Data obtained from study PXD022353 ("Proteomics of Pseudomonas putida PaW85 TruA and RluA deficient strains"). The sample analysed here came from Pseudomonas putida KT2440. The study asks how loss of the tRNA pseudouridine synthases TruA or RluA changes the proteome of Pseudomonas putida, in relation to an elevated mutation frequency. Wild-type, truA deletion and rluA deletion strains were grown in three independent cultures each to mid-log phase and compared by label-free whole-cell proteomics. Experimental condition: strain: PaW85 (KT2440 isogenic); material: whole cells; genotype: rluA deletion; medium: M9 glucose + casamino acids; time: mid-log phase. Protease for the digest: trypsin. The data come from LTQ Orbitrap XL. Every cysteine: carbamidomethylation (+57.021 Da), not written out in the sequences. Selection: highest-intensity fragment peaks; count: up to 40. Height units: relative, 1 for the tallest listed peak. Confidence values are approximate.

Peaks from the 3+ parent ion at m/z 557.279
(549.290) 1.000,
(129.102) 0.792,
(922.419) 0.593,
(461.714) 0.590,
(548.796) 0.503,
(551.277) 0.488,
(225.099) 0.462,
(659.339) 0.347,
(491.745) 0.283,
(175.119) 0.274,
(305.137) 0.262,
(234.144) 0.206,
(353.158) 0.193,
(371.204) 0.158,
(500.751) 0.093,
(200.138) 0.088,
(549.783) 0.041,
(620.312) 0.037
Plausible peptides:
- HSQPVAKPAHMDHSK (good, 90%)
Calculated mass: 1668.8155 Da | Backbone bonds with an ion: 6 of 14 | Protein: Copper resistance protein B (copB-II, Q88C04) | Protein positions: 80-94
Identified fragments: y2 +SK at 234.144, y3 +H at 371.204, y8 at 922.419, y8²⁺ at 461.714, y12²⁺ at 659.339, b2 +HS at 225.099, b3 +Q at 353.158, b6 +PVA at 620.312, y1-H2O at 129.102, precursor-H2O³⁺ at 551.277, internal AK at 200.138